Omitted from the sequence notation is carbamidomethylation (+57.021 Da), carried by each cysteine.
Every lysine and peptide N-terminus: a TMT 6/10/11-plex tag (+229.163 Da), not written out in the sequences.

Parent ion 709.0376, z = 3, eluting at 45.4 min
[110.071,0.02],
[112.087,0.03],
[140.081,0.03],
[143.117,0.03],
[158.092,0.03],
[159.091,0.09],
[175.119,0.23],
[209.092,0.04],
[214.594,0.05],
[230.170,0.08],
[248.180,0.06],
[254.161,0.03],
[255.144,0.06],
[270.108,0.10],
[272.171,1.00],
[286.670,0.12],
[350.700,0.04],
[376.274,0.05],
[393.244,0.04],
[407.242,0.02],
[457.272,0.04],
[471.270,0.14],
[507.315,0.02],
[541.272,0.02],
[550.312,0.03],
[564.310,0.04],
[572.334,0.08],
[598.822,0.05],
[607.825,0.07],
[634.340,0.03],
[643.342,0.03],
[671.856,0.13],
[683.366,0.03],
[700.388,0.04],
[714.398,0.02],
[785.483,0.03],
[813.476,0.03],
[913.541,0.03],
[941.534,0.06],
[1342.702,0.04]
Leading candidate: RADQIQWSAGIEPGDPR
Match confidence: near certain, 99%
Mods: only the fixed ones | Formula: C89[13C]4H146N27[15N]O29 | Theoretical neutral mass: 2124.0915 Da | Precursor mass error: -0.3 ppm | Intensity explained: 86% | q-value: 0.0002 | Observed mass: 2124.091 Da
Ions assigned: y_1 175.119 | y_2 272.171 | y_5 541.272 | b_3 572.334 | b_3^2+ 286.670 | b_4 700.388 | b_4^2+ 350.700 | b_5 813.476 | b_5^2+ 407.242 | b_6 941.534 | b_6^2+ 471.270 | b_7^2+ 564.310 | b_8^2+ 607.825 | b_9^2+ 643.342 | b_10 1342.702 | b_10^2+ 671.856 | y_1-NH3 158.092 | y_2-H2O 254.161 | y_2-NH3 255.144 | b_4-NH3 683.366 | b_8-H2O^2+ 598.822 | b_9-H2O^2+ 634.340 | a_5 785.483 | a_6 913.541 | internal PGD 270.108 | imm(R-NH3) 112.087 | imm(W) 159.091 | cleaved tag 230.170

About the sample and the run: Digestion of the proteins employed trypsin.